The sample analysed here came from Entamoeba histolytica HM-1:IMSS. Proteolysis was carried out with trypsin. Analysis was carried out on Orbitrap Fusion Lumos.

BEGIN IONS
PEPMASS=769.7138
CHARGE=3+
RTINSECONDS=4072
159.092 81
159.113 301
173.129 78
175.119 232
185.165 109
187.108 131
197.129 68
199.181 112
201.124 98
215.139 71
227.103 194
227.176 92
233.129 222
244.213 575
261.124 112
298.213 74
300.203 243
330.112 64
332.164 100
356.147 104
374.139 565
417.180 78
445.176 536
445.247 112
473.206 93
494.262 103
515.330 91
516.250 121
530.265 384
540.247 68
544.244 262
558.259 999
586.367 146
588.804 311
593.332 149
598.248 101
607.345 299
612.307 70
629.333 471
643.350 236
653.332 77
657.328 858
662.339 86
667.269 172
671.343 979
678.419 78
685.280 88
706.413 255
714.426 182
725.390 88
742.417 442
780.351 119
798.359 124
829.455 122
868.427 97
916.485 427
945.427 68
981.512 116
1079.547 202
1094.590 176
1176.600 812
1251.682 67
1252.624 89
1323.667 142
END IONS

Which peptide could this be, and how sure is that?
SVPEENGASIFPYSDQAQIVR
Probability correct: 99%

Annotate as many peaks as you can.
a2	159.113
y1	175.119
b2	187.108
internal PEE	356.147
internal SIFP	445.247
y4	515.330
y5	586.367
y10++	588.804
internal PEENGA	598.248
y11-H2O++	653.332
y11++	662.339
y6	714.426
y7	829.455
y8	916.485
y9	1079.547
y10	1176.600
y11	1323.667

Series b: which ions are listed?
b2.